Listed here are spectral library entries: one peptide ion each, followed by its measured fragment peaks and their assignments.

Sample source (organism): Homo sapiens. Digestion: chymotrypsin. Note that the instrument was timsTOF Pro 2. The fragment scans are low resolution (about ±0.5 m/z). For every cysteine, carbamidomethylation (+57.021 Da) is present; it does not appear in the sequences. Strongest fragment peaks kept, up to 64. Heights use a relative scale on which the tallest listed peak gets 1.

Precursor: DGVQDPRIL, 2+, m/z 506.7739
498.36 = 1.000 <y4>,
741.44 = 0.516 <y6>,
499.37 = 0.326,
742.44 = 0.254 <y6 M+1>,
613.39 = 0.189 <y5>,
724.41 = 0.120 <y6-NH3>,
614.39 = 0.087 <y5 M+1>,
725.42 = 0.049 <y6-NH3 M+1>,
362.24 = 0.049 <y6-H2O++>,
636.70 = 0.039,
498.80 = 0.037,
723.42 = 0.033 <y6-H2O>,
649.86 = 0.032,
385.26 = 0.031,
743.45 = 0.030,
907.49 = 0.030,
520.68 = 0.027,
631.68 = 0.027,
503.30 = 0.025,
346.22 = 0.025,
593.32 = 0.024,
272.16 = 0.023 <b3>,
901.47 = 0.022,
490.05 = 0.020,
435.94 = 0.020,
501.80 = 0.020,
515.23 = 0.019,
480.36 = 0.018,
416.27 = 0.018,
575.34 = 0.017,
685.87 = 0.017,
501.55 = 0.016,
736.41 = 0.016,
582.35 = 0.016,
841.50 = 0.016,
528.83 = 0.016,
415.73 = 0.016,
336.67 = 0.015,
641.35 = 0.015,
489.62 = 0.015,
645.35 = 0.015,
422.27 = 0.015,
577.68 = 0.015,
390.78 = 0.015,
440.78 = 0.015,
482.30 = 0.014,
538.99 = 0.014,
768.37 = 0.014,
454.78 = 0.014,
679.91 = 0.014,
554.36 = 0.014,
751.42 = 0.014,
497.68 = 0.013,
468.94 = 0.013,
568.00 = 0.013,
620.02 = 0.013,
631.35 = 0.013,
245.22 = 0.013,
393.26 = 0.013,
355.26 = 0.013,
498.21 = 0.013,
672.38 = 0.013,
615.40 = 0.013,
734.48 = 0.013
P(correct): 0.99

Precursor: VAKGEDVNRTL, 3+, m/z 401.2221
503.32 = 1.000 <y4>,
903.45 = 0.913 <y8>,
552.32 = 0.461,
551.82 = 0.392 <y10++>,
600.31 = 0.380 <b6>,
904.45 = 0.378 <y8 M+1>,
504.32 = 0.324 <y4 M+1>,
516.30 = 0.268 <y9++>,
514.29 = 0.263,
602.38 = 0.260 <y5>,
501.26 = 0.237,
516.80 = 0.216,
430.22 = 0.180,
717.41 = 0.148 <y6>,
905.46 = 0.146,
543.31 = 0.140,
552.82 = 0.118,
885.44 = 0.108 <y8-H2O>,
472.28 = 0.101,
601.32 = 0.101 <b6 M+1>,
485.30 = 0.098 <b5 or b9++>,
846.43 = 0.093 <y7>,
440.28 = 0.087,
886.44 = 0.086,
555.30 = 0.083,
390.24 = 0.078,
502.26 = 0.078,
718.40 = 0.075 <y6 M+1>,
582.31 = 0.071 <b6-H2O>,
847.44 = 0.070,
772.37 = 0.066,
534.30 = 0.066,
507.79 = 0.064,
333.69 = 0.062,
534.80 = 0.061,
719.41 = 0.060,
373.26 = 0.059,
389.28 = 0.059 <y3>,
700.38 = 0.059 <y6-NH3>,
495.28 = 0.059,
744.37 = 0.057,
304.55 = 0.056,
528.82 = 0.055,
372.25 = 0.054 <y3-NH3>,
468.75 = 0.054,
407.69 = 0.052,
486.30 = 0.052,
327.72 = 0.050,
486.28 = 0.049,
434.24 = 0.048,
436.93 = 0.048,
499.77 = 0.048,
212.13 = 0.046,
328.21 = 0.044,
468.29 = 0.044 <b5-NH3>,
523.82 = 0.044,
370.28 = 0.043,
472.65 = 0.043,
500.27 = 0.043,
507.29 = 0.043,
533.81 = 0.043,
904.47 = 0.043,
320.88 = 0.043,
438.26 = 0.042
P(correct): 0.99

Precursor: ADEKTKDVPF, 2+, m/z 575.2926
887.45 = 1.000 <b8>,
263.17 = 0.679 <y2>,
888.45 = 0.506,
482.29 = 0.235 <y8++>,
473.78 = 0.213,
706.39 = 0.201 <y6>,
264.17 = 0.190,
572.36 = 0.186,
701.40 = 0.182,
492.78 = 0.176 <b9++>,
444.27 = 0.174 <b4>,
790.42 = 0.165,
770.39 = 0.152 <b7-H2O>,
789.40 = 0.142,
443.25 = 0.127,
788.39 = 0.114 <b7>,
673.36 = 0.111 <b6>,
869.44 = 0.108 <b8-H2O>,
478.78 = 0.101,
566.83 = 0.100,
545.28 = 0.092 <b5>,
371.22 = 0.091,
859.45 = 0.089 <a8>,
889.46 = 0.086,
501.78 = 0.084,
669.41 = 0.082,
816.42 = 0.078 <y7-H2O>,
963.51 = 0.076 <y8>,
834.48 = 0.076 <y7>,
788.42 = 0.076,
539.79 = 0.074 <y9++>,
376.75 = 0.070,
482.79 = 0.069,
683.39 = 0.067,
479.28 = 0.067,
566.30 = 0.066 <precursor-H2O++>,
885.44 = 0.062,
634.13 = 0.058,
887.48 = 0.058,
458.26 = 0.056,
1001.53 = 0.054,
702.40 = 0.054,
684.39 = 0.054,
870.45 = 0.054,
605.35 = 0.052 <y5>,
426.26 = 0.052 <b4-H2O>,
602.33 = 0.052,
656.39 = 0.051 <b6-NH3>,
707.39 = 0.051 <y6 M+1>,
325.23 = 0.050,
860.46 = 0.050,
488.29 = 0.050,
542.32 = 0.049,
473.28 = 0.049,
493.79 = 0.049,
540.29 = 0.047,
723.86 = 0.047,
242.18 = 0.047,
851.50 = 0.046,
442.26 = 0.046,
723.37 = 0.046,
693.45 = 0.045,
493.29 = 0.045,
743.40 = 0.045
P(correct): 0.99

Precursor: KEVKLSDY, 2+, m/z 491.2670
482.78 = 1.000,
724.40 = 0.705 <y6>,
853.44 = 0.683 <y7>,
483.28 = 0.458,
625.34 = 0.427 <y5>,
854.44 = 0.367 <y7 M+1>,
800.46 = 0.341 <b7>,
400.76 = 0.333 <b7++>,
725.40 = 0.289 <y6 M+1>,
483.78 = 0.224,
687.32 = 0.216,
672.37 = 0.216,
401.26 = 0.200,
409.76 = 0.198,
470.32 = 0.173,
392.25 = 0.170,
598.41 = 0.161 <b5>,
357.24 = 0.161 <b3>,
688.31 = 0.159,
626.34 = 0.151 <y5 M+1>,
543.34 = 0.149,
468.29 = 0.146 <b4-NH3>,
685.44 = 0.141 <b6>,
754.47 = 0.136,
297.14 = 0.135 <y2>,
482.29 = 0.127 <precursor-H2O++>,
485.33 = 0.126 <b4>,
818.47 = 0.122,
581.40 = 0.120 <b5-NH3>,
557.35 = 0.113,
855.44 = 0.107,
835.42 = 0.106 <y7-H2O>,
452.31 = 0.104,
384.17 = 0.103 <y3>,
801.38 = 0.103 <b7 M+1>,
497.25 = 0.102 <y4>,
410.26 = 0.097,
580.40 = 0.090 <b5-H2O>,
836.43 = 0.084,
726.40 = 0.083,
468.79 = 0.081,
673.37 = 0.079,
801.47 = 0.074,
668.42 = 0.073 <b6-NH3>,
689.30 = 0.073,
340.22 = 0.070 <b3-NH3>,
783.43 = 0.069 <b7-NH3>,
736.46 = 0.067,
570.42 = 0.066 <a5>,
459.78 = 0.066,
391.75 = 0.063,
444.27 = 0.061,
784.44 = 0.057,
599.42 = 0.056 <b5 M+1>,
329.25 = 0.053 <a3>,
667.44 = 0.052 <b6-H2O>,
639.43 = 0.052,
654.36 = 0.052,
818.41 = 0.050,
228.21 = 0.049,
377.76 = 0.049,
474.27 = 0.048,
755.47 = 0.046,
392.75 = 0.044
P(correct): 0.99

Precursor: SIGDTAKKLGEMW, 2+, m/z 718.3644
618.33 = 1.000 <y11++>,
618.83 = 0.777,
709.37 = 0.723 <precursor-H2O++>,
710.37 = 0.560,
616.34 = 0.533 <b12++>,
1031.51 = 0.497,
652.36 = 0.430,
474.25 = 0.427 <b5>,
578.85 = 0.424,
891.48 = 0.420 <y7>,
619.33 = 0.397,
763.39 = 0.396 <y6>,
625.34 = 0.360,
616.84 = 0.337,
709.88 = 0.304,
1032.51 = 0.294,
590.83 = 0.270,
532.81 = 0.266,
619.83 = 0.264,
944.51 = 0.254 <y8-H2O>,
336.17 = 0.250 <y2>,
1063.55 = 0.226 <y9>,
589.82 = 0.224 <y10++>,
675.37 = 0.223,
695.37 = 0.220,
963.51 = 0.207,
635.30 = 0.200 <y5>,
962.51 = 0.197 <y8>,
675.87 = 0.194,
541.53 = 0.190,
572.31 = 0.190,
373.20 = 0.187 <b4>,
674.87 = 0.180 <y12++>,
673.37 = 0.174 <b7>,
491.22 = 0.173,
507.28 = 0.173,
593.32 = 0.169,
713.45 = 0.160,
651.85 = 0.154,
511.28 = 0.153,
873.46 = 0.151 <y7-H2O>,
1233.62 = 0.151,
802.45 = 0.149,
337.22 = 0.147,
551.33 = 0.147,
710.42 = 0.147,
457.25 = 0.143,
764.39 = 0.143 <y6 M+1>,
801.46 = 0.140 <b8>,
532.32 = 0.139 <y9++>,
551.82 = 0.139,
616.82 = 0.137,
855.48 = 0.136,
585.87 = 0.134,
637.86 = 0.134,
1235.60 = 0.134 <y11>,
300.18 = 0.133,
502.29 = 0.133,
369.22 = 0.131,
661.44 = 0.131,
859.47 = 0.130,
748.41 = 0.127,
1236.58 = 0.126 <y11 M+1>,
772.45 = 0.124
P(correct): 0.99